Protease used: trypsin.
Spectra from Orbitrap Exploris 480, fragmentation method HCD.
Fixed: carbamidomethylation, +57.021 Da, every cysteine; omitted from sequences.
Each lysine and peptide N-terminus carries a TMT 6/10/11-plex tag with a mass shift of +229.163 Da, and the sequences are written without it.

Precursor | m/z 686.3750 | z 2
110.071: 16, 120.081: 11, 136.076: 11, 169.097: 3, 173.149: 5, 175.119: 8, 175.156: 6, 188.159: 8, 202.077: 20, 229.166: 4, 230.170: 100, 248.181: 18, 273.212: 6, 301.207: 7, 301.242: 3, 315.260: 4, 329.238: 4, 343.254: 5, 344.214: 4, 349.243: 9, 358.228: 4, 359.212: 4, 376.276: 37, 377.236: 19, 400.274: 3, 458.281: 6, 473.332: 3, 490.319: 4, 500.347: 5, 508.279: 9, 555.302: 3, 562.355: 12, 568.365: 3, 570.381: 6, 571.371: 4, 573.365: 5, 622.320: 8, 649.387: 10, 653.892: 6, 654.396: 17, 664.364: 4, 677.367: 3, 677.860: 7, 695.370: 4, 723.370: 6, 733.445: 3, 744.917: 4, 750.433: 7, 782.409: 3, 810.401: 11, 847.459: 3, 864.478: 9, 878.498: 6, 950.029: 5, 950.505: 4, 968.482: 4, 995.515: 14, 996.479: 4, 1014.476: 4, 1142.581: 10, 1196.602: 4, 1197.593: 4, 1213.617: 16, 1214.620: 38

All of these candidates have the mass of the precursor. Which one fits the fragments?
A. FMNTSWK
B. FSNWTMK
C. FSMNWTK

The peptide is FMNTSWK (A).

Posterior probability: 0.99
Assignments: 376.276 [y1]; 562.355 [y2]; 649.387 [y3]; 750.433 [y4]; 864.478 [y5]; 995.515 [y6]; 377.236 [b1]; 508.279 [b2]; 622.320 [b3]; 723.370 [b4]; 810.401 [b5]; 996.479 [b6]; 349.243 [a1]; 695.370 [a4]; 782.409 [a5]; 968.482 [a6]; 677.367 [prec-H2O++]; 677.860 [prec-NH3++]; 120.081 [imm(F)]; 230.170 [tag ion]